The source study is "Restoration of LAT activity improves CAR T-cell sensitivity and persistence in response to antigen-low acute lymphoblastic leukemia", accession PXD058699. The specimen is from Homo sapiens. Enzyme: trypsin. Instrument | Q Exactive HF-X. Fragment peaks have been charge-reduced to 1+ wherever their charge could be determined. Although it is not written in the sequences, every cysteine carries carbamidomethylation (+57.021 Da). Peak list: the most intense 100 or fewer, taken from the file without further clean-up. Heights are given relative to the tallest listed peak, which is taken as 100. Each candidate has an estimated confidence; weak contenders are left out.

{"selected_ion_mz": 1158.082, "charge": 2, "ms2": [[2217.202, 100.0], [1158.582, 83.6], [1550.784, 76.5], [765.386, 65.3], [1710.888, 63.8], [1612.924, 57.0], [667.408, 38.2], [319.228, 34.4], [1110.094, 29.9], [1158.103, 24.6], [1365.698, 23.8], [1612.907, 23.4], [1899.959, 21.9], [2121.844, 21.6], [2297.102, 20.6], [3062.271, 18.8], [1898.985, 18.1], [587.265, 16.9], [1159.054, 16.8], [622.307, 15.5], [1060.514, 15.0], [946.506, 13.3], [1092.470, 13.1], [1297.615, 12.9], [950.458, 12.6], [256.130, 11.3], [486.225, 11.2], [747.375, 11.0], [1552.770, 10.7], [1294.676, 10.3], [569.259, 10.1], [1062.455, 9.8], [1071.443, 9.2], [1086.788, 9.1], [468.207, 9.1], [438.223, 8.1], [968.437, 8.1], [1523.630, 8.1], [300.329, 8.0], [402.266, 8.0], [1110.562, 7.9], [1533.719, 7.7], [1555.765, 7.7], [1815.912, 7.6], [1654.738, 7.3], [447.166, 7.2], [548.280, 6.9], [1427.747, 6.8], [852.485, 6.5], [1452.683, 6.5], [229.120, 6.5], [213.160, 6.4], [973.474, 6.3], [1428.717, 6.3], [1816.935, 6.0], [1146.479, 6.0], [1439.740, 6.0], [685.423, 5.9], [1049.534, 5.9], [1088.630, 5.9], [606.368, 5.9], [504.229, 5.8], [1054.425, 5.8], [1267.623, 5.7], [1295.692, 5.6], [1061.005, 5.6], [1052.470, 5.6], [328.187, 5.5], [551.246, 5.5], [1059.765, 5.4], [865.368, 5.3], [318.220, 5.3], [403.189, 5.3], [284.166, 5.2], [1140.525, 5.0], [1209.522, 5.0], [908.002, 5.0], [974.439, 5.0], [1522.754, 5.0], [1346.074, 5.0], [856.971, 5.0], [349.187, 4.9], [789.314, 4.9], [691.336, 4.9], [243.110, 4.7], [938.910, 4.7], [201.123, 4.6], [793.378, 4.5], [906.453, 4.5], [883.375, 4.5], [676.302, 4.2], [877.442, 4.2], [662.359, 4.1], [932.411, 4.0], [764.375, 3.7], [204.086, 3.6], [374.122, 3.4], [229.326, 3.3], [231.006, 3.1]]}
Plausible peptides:
  SSVETTPSVIQHVGQPPAT[Phospho]PAK[Label:2H(4)] [90%]
Modified residues: phosphorylation on T19 and a SILAC label on K22; Bond coverage: 8 of 21; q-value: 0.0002; Protein: BCL-6 corepressor (BCOR, Q6W2J9); Location: 586-607; Taxon: Homo sapiens; Residues whose order the peaks leave open: S1-T5, P7-V9, I10-H12, G14-Q15, P16-A18, P20-K22
Assignments: 319.23 [y3 +PAK[Label:2H(4)]], 765.39 [y7], 950.46 [y9 +GQ], 1049.53 [y10 +V], 1427.75 [y13 +IQH], 1710.89 [y16 +PSV], 504.23 [b5], 1365.70 [b13], 1550.78 [b15 +GQ], 1815.91 [b18 +PPA], 402.27 [y4-98], 667.41 [y7-98], 747.38 [y7-18], 852.49 [y9-98], 1297.62 [y12-17], 1612.91 [y16-98], 908.00 [y18-98^2+], 256.13 [b3-18], 486.23 [b5-18], 587.27 [b6-18], 201.12 [int VE-28], 213.16 [int VI], 229.12 [int VE], 447.17 [int PPAT[Phospho]], 662.36 [int PSVIQH]